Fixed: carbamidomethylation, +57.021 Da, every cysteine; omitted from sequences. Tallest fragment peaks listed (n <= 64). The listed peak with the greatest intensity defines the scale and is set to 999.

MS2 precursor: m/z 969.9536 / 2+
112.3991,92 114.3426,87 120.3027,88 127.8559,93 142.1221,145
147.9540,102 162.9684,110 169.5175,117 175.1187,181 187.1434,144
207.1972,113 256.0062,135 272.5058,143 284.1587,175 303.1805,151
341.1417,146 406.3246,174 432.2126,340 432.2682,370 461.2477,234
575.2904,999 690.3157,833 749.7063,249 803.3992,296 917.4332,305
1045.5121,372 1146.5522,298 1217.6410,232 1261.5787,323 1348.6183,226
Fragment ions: 175.1187: y1 +R | 303.1805: y2 +Q | 461.2477: y4 +SA | 575.2904: y5 +N | 690.3157: y6 +N[Deamidated] | 803.3992: y7 +I | 917.4332: y8 +N | 1045.5121: y9 +Q | 1146.5522: y10 +T | 1261.5787: y11 +D | 1348.6183: y12 +S | 284.1587: b3-H2O | 187.1434: a2
Peptide: LTSTSTSDTQNIN[Deamidated]NSAQR (very likely); or LTSTSTSDTQNINN[Deamidated]SAQR (long shot)
Modifications: deamidation on N13
Molecular formula: C75H127N25O35
Precursor mass error: +0.0 ppm
Matched intensity: 62%
Species: Homo sapiens
Observed mass: 1937.893 Da
Order not fixed by the main ion series: L1-T6, S15-A16

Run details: The analysed material came from Homo sapiens. The proteins underwent trypsin digestion. Dissociation method: HCD.